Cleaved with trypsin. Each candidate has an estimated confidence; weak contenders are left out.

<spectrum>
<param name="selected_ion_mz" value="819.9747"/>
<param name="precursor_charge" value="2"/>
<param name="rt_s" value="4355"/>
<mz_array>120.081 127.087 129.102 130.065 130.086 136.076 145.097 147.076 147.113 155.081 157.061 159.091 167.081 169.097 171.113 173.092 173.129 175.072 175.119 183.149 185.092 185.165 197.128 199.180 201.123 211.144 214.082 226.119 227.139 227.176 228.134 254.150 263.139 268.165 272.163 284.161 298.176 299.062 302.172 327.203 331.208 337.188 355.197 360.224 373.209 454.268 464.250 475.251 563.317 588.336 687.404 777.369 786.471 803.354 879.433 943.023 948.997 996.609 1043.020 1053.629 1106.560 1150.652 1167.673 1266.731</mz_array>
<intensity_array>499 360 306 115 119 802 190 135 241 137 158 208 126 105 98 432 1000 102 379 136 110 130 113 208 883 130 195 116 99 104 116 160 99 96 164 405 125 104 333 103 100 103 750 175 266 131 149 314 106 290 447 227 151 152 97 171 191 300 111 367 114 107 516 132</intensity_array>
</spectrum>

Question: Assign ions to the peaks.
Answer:
147.113 → y1 +K
360.224 → y3 +NV
475.251 → y4 +D
588.336 → y5 +L
687.404 → y6 +V
786.471 → y7 +V
996.609 → y9 +PL
1053.629 → y10 +G
1167.673 → y11 +N
1266.731 → y12 +V
201.123 → b2 +TV
302.172 → b3 +T
373.209 → b4 +A
129.102 → y1-H2O
130.086 → y1-NH3
1150.652 → y11-NH3
284.161 → b3-H2O
355.197 → b4-H2O
454.268 → b5-H2O
173.129 → a2
127.087 → internal GP-CO
145.097 → internal TA-CO
155.081 → internal GP
171.113 → internal AV
173.092 → internal TA
183.149 → internal PL-CO
211.144 → internal PL
254.150 → internal VTA-H2O
268.165 → internal GPL
272.163 → internal VTA

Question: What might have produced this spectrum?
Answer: TVTAVNGPLVVLDNVK - firm

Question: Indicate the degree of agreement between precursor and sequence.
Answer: m/z calculated: 819.9749. Resulting error: -0.2 ppm.

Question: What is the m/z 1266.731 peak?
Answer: Peak at m/z 1266.731, assigned y12: the last 12 residues (VNGPLVVLDNVK), charge 1+.

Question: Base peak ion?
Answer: The peak at m/z 173.129 is assigned to a2, which represents the first 2 residues (TV), charge 1+, minus CO.